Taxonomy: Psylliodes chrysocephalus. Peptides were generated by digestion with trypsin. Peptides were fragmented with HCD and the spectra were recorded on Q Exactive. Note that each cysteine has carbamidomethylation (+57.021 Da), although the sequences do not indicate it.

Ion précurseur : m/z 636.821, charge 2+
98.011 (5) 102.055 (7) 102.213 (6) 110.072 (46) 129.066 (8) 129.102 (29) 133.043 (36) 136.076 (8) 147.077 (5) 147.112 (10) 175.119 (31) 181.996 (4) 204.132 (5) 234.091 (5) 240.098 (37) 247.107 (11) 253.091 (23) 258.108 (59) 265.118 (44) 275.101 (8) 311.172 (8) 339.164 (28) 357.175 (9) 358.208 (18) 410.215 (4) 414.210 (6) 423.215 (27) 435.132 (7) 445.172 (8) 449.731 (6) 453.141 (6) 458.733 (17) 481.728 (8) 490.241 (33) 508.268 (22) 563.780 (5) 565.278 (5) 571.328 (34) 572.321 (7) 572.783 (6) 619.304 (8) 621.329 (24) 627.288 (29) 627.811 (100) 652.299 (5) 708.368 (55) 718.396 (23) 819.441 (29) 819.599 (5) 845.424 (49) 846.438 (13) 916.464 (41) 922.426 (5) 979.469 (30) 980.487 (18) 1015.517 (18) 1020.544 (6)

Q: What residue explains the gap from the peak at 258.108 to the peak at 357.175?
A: A gap of 99.067 fits valine (V), residue mass 99.068.

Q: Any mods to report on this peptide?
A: No.

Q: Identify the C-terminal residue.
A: Arginine, i.e. R.

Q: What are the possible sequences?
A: EQVAHSAFVER (near certain, 99%)

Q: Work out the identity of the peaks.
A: 627.811 (parent-H2O^2), 258.108 (b2), 708.368 (y6), 845.424 (y7), 110.072 (H immonium), 916.464 (y8), 240.098 (b2-H2O), 175.119 (y1), 339.164 (b3-H2O), 423.215 (y7^2), 621.329 (y5), 508.268 (y9^2), 1015.517 (y9), 458.733 (y8^2), 357.175 (b3), 311.172 (y5^2), 102.055 (a1), 449.731 (y8-H2O^2), 414.210 (y7-H2O^2), 652.299 (b6), 565.278 (b5), 563.780 (y10-NH3^2)

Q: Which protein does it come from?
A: Heat shock protein 83 (PSYICH_LOCUS6108, A0A9P0GD21), residues 487 to 497.

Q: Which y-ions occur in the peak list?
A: y1, y5, y6, y7, y8 and y9.